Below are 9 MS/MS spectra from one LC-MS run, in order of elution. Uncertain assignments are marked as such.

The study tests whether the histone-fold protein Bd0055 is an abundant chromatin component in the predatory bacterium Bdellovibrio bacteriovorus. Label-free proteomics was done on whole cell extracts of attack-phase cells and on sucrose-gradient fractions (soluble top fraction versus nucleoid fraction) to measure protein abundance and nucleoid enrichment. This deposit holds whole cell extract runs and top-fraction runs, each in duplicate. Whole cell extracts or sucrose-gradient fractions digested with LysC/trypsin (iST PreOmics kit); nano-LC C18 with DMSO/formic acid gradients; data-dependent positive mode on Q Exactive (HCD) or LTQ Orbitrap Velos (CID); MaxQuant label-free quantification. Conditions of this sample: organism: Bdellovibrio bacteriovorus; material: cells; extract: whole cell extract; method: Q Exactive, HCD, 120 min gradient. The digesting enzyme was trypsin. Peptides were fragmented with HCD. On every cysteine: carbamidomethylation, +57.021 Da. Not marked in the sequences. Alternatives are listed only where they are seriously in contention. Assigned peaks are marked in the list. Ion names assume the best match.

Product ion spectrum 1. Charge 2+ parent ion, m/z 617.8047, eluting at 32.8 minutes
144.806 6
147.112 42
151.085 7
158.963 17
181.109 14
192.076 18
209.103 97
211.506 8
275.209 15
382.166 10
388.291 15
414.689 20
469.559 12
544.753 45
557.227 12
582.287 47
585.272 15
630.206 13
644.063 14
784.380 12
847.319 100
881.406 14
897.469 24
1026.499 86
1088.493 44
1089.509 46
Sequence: none found

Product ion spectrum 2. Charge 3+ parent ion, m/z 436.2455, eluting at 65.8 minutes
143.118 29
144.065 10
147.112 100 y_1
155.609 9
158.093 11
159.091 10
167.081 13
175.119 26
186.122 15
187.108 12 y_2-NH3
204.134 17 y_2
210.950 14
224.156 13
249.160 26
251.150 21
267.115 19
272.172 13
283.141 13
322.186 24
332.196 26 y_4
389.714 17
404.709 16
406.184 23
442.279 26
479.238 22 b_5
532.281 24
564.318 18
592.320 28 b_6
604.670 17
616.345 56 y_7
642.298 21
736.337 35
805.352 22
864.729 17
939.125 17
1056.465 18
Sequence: GNHLGIVGLNGAGK
Certainty: 0.90
Modifications: none | Error: -0.5 ppm

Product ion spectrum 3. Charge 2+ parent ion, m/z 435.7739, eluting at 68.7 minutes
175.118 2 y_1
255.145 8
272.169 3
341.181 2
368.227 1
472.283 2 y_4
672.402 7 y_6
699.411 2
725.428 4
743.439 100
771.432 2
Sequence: VVSIPTVR
Certainty: 0.75

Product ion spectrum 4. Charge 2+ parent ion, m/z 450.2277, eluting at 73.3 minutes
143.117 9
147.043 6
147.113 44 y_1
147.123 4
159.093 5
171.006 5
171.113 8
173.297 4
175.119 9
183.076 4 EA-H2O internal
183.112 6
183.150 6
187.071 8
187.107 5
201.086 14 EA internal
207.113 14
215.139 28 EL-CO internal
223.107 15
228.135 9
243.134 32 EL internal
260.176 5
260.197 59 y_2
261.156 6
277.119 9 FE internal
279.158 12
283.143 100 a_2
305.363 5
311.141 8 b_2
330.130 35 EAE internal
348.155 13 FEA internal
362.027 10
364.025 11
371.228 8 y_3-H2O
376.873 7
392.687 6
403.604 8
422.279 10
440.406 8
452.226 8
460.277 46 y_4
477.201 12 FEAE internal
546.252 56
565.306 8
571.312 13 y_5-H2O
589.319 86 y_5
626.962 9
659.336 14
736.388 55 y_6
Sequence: YFEAELK
Certainty: 0.85
Modifications: none | Error: -3.1 ppm

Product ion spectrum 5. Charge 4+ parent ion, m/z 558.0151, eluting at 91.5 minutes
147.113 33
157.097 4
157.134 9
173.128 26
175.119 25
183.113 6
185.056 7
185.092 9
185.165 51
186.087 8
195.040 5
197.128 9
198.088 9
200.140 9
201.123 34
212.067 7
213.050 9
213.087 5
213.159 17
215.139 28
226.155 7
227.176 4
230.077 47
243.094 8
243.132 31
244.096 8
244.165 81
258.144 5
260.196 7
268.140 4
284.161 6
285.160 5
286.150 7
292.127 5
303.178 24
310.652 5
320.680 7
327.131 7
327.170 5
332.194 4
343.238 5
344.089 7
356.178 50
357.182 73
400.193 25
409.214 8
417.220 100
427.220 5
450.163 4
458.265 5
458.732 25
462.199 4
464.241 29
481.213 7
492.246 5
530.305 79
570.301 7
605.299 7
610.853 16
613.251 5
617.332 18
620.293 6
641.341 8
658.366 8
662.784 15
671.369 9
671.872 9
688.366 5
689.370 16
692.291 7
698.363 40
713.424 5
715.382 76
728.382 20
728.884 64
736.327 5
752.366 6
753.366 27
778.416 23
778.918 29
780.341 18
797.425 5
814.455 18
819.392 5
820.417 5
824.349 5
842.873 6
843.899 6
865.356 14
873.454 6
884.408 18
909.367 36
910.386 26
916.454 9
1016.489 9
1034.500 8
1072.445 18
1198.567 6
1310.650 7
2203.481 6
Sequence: unidentified

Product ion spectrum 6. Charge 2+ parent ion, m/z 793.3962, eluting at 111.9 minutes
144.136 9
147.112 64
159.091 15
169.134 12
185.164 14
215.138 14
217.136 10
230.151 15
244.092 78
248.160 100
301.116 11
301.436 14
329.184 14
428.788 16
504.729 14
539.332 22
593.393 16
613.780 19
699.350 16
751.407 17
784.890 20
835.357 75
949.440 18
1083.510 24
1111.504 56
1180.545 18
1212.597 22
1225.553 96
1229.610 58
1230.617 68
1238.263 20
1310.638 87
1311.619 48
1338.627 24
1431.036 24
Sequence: no peptide assigned

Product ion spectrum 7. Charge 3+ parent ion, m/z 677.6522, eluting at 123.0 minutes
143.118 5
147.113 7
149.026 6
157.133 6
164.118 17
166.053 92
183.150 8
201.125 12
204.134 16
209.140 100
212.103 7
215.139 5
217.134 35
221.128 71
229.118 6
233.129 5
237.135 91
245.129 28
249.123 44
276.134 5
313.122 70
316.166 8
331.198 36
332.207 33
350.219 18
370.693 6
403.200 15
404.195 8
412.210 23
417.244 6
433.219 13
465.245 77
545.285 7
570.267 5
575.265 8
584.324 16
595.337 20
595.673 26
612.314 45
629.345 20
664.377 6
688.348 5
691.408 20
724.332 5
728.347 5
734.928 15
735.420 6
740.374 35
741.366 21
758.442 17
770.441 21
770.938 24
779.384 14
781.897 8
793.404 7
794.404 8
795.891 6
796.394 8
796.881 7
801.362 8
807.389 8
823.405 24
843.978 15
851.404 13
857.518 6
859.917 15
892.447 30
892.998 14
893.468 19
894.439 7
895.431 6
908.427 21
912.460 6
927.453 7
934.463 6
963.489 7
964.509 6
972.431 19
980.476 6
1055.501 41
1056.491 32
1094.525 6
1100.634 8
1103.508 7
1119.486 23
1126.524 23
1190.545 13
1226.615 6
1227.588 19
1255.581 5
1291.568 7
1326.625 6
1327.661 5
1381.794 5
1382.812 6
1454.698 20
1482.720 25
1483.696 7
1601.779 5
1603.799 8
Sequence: no reliable match

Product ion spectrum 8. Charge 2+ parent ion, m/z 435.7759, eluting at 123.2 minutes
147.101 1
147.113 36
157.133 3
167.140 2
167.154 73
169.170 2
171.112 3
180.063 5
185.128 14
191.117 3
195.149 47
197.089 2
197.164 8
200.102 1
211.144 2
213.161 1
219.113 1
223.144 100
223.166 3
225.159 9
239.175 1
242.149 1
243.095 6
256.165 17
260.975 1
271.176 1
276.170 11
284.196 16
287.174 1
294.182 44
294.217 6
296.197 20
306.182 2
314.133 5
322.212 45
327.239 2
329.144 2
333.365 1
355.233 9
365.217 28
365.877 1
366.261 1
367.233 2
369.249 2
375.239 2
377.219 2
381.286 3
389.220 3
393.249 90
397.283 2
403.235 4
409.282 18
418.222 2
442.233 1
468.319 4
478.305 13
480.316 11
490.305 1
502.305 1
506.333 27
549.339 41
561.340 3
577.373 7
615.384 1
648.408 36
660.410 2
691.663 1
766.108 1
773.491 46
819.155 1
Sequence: not identified

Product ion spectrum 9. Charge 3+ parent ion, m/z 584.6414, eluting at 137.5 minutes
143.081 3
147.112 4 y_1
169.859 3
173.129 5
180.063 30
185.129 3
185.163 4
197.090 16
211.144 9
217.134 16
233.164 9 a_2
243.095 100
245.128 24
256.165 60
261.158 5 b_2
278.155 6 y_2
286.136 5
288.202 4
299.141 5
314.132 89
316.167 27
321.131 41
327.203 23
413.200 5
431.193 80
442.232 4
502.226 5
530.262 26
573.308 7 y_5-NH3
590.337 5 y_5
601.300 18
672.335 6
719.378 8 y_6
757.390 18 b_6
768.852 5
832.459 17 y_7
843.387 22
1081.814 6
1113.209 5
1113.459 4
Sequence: IFLGYYYLEQALMK
Certainty: 0.90
Modifications: none | Error: +1.1 ppm | Organism: Bdellovibrio bacteriovorus